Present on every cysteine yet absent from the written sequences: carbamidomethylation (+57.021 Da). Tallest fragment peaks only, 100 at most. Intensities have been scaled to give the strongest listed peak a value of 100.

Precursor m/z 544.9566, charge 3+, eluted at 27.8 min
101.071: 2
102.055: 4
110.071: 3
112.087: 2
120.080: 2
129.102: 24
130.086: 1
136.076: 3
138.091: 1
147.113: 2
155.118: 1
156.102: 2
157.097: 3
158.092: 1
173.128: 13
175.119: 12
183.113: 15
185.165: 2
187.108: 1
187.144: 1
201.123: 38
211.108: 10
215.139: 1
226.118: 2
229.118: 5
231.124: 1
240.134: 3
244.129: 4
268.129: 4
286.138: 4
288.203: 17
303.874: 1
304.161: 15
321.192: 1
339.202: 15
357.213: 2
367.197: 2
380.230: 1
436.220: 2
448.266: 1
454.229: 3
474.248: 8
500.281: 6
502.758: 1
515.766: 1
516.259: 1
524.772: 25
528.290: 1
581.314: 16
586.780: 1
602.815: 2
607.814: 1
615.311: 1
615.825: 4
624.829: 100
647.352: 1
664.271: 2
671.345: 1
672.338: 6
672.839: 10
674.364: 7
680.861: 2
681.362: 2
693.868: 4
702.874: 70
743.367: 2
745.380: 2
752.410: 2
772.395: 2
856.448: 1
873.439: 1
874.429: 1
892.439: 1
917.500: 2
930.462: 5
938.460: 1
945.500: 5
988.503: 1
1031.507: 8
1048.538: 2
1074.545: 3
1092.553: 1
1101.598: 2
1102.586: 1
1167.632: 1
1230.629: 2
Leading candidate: EVGVSITGTTVREER
Posterior probability: 0.99
Alternatives: nothing close
PTMs: none
Monoisotopic mass: 1631.8479 Da
Precursor error: +0.1 ppm
Intensity explained: 72%
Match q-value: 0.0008
Assigned peaks:
ion	m/z
a1	102.055
imm. R-NH3	112.087
int VG-CO	129.102
int VG	157.097
y1-NH3	158.092
y1	175.119
int VS	187.108
int IT-CO	187.144
a2	201.123
b2-H2O	211.108
int IT	215.139
int GVS-H2O	226.118
b2	229.118
int GVS	244.129
b3-H2O	268.129
b3	286.138
y2	304.161
int GVSI	357.213
b4-H2O	367.197
b5-H2O	454.229
y8 2+	474.248
y9-H2O 2+	515.766
y9-NH3 2+	516.259
y9 2+	524.772
y10 2+	581.314
y11-H2O 2+	615.825
y11 2+	624.829
y5-NH3	671.345
y12 2+	674.364
y13-H2O 2+	693.868
y13 2+	702.874
y14 2+	752.410
y6-NH3	772.395
y7-NH3	873.439
y8-NH3	930.462
y9-NH3	1031.507
y9	1048.538
Likely interfering peptide: TVKHPTLLQDPDLR/3 at m/z 544.97, with y2 288.203, y4 500.281, y5 615.311, y6 743.367, y7 856.448, y10 1167.632

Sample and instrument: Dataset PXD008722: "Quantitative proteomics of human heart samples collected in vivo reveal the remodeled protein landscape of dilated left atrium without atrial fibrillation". Organism: Homo sapiens. The sample: material: right atrium biopsy; clinical group: mitral valve regurgitation; fraction: 11. Protease for the digest: trypsin. Peptides were fragmented with HCD and the spectra were recorded on Q Exactive.